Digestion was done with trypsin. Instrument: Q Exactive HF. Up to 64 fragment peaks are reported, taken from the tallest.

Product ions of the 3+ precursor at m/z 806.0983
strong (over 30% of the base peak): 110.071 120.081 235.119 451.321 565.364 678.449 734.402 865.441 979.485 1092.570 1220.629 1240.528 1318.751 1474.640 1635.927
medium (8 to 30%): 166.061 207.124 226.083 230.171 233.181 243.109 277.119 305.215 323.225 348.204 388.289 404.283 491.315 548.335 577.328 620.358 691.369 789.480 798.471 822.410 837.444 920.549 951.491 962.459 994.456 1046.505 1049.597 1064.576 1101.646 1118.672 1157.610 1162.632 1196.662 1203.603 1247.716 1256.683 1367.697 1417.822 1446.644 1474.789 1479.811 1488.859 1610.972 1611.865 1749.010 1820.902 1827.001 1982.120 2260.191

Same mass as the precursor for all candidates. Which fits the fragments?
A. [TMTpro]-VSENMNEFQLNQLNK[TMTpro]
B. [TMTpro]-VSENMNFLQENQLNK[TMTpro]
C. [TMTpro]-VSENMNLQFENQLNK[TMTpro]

Selected: C, [TMTpro]-VSENMNLQFENQLNK[TMTpro].

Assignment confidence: almost certain, 99%
Identified fragments:
- 451.32: y1
- 565.36: y2
- 678.45: y3
- 920.55: y5
- 1049.60: y6
- 1196.66: y7
- 404.28: b1
- 491.32: b2
- 620.36: b3
- 734.40: b4
- 865.44: b5
- 979.49: b6
- 1092.57: b7
- 1220.63: b8
- 1367.70: b9
- 548.34: y2-NH3
- 789.48: y4-NH3
- 962.46: b6-NH3
- 1203.60: b8-NH3
- 837.44: a5
- 951.49: a6
- 1064.58: a7
- 243.11: internal-NQ
- 277.12: internal-FE
- 120.08: immonium F
- 305.22: cleaved tag